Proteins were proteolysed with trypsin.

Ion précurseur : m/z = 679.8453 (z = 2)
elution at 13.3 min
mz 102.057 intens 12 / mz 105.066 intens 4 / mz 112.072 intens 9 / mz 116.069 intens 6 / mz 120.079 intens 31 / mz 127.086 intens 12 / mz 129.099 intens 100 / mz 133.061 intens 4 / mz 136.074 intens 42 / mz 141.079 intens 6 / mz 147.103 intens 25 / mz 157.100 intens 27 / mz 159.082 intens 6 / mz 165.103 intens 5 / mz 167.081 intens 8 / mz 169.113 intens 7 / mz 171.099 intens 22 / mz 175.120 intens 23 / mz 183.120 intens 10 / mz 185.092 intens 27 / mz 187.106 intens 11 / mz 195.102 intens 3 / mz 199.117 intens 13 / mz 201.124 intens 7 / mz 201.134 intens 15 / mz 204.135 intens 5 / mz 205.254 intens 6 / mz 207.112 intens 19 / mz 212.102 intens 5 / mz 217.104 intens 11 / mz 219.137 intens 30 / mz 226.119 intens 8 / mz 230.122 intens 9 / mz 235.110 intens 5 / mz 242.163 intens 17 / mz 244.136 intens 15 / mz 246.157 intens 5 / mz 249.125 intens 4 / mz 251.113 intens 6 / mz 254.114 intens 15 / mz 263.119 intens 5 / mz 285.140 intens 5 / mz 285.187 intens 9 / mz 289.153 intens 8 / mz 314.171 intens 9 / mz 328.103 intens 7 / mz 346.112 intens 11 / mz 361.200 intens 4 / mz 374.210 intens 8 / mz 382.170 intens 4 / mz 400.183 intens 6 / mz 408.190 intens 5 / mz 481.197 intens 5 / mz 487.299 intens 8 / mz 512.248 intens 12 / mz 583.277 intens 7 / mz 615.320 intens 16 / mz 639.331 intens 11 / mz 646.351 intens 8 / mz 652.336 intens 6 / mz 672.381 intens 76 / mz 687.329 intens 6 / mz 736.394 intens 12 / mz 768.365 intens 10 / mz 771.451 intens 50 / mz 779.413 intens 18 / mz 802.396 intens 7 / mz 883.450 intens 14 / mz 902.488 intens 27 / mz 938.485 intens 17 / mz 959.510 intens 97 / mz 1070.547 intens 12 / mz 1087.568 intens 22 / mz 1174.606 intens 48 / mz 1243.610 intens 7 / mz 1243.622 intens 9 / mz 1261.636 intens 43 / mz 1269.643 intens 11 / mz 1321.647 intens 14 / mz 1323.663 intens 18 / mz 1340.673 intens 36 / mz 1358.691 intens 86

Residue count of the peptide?
Length: 13 residues.

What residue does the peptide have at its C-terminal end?
Arginine, symbol R.

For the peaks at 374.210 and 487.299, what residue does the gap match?
Gap 113.089: leucine or isoleucine (L/I), residue mass 113.084.

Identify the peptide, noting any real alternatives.
PSSQGMVGQLQAR
P(correct): 0.99

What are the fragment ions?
{"167.08": "b2-H2O", "175.12": "y1", "185.09": "b2", "246.16": "y2", "254.11": "b3-H2O", "374.21": "y3", "382.17": "b4-H2O", "400.18": "b4", "487.30": "y4", "672.38": "y6", "771.45": "y7", "902.49": "y8", "959.51": "y9", "1070.55": "y10-NH3", "1087.57": "y10", "1174.61": "y11", "1243.62": "y12-H2O", "1261.64": "y12", "1358.69": "parent"}

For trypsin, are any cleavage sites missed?
There are none.